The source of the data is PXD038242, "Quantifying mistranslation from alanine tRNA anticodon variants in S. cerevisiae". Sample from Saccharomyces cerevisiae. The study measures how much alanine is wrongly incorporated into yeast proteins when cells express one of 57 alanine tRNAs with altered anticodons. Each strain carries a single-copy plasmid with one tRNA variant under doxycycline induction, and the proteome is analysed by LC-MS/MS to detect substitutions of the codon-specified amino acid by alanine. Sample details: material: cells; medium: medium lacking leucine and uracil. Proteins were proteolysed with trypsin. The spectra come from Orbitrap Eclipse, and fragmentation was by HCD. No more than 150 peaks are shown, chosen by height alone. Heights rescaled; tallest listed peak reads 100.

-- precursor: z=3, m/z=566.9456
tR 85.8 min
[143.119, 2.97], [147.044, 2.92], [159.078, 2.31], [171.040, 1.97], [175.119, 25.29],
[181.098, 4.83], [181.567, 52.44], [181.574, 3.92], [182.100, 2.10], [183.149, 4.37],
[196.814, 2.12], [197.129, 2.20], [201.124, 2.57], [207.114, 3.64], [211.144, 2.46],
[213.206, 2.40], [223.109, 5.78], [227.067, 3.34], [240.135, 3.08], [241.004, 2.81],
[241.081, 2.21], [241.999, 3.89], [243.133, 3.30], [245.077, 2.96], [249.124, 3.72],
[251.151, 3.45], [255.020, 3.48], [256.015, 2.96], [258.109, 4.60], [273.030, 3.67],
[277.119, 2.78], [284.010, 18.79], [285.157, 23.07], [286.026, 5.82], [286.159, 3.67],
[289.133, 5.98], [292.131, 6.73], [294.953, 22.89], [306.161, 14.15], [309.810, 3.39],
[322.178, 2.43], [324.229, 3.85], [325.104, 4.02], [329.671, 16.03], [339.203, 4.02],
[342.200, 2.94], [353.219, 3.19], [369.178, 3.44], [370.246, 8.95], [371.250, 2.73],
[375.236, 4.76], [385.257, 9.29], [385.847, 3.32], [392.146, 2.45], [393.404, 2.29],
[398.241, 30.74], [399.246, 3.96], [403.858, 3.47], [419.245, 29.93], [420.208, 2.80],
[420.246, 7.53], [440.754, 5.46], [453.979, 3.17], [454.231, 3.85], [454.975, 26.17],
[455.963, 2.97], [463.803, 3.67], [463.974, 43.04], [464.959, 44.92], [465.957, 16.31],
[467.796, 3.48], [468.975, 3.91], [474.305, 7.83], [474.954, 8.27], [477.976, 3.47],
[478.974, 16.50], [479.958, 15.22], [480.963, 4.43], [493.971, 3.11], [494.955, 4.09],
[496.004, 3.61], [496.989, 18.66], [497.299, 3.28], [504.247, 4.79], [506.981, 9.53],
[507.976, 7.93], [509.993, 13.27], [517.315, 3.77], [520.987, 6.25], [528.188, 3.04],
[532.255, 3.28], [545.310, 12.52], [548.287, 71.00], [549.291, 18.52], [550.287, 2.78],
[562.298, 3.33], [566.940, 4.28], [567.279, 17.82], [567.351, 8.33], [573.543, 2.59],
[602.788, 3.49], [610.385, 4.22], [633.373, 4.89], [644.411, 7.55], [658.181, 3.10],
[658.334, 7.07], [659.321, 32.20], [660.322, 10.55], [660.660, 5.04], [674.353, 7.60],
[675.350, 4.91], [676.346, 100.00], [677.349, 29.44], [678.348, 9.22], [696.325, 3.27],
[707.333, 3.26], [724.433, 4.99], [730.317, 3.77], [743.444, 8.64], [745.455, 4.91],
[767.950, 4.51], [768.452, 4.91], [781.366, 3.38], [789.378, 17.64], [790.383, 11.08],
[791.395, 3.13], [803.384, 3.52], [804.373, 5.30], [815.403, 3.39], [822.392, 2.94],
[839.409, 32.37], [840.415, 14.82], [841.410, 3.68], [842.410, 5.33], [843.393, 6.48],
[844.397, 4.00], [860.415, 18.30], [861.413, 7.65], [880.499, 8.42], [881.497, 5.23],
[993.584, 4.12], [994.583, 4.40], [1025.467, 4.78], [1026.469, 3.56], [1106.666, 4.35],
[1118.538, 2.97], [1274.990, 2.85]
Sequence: K(ac)NIFEDAYQEIMR
Probability: 0.98
PTMs: acetylation on K1
Elemental formula: C75H115N19O24S
Calculated mass: 1697.8083 Da
Mass error: +3.9 ppm
Explained intensity: 50%
Cleavages seen: 11 of 12
Peak assignments: 676.346 = y5, 548.287 = y4, 839.409 = y6, 659.321 = y5-NH3, 398.241 = b3, 419.245 = y3, 677.349 = y5 iso1, 175.119 = y1, 285.157 = b2, 549.291 = y4 iso1, 860.415 = b7, 789.378 = b6, 329.671 = y5-H2O++, 840.415 = y6 iso1, 306.161 = y2, 545.310 = b4, 790.383 = b6 iso1, 660.322 = y5-NH3 iso1, 678.348 = y5 iso2, 370.246 = a3, 861.413 = b7 iso1, 674.353 = b5, 420.246 = y3 iso1, 658.334 = y5-H2O, 292.131 = internal YQ, 843.393 = b7-NH3, 289.133 = y2-NH3, 842.410 = b7-H2O, 675.350 = b5 iso1, 504.247 = internal NIFE, 1025.467 = y8, 258.109 = internal QE, 566.940 = parent+++, 844.397 = b7-NH3 iso1, 399.246 = b3 iso1, 517.315 = a4, 249.124 = internal FE-CO, 841.410 = y6 iso2, 286.159 = b2 iso1, 1026.469 = y8 iso1, 227.067 = internal ED-H2O, 243.133 = internal EI, 143.119 = a1, 245.077 = internal ED, 420.208 = y6++, 277.119 = internal FE, 371.250 = a3 iso1, 392.146 = internal FED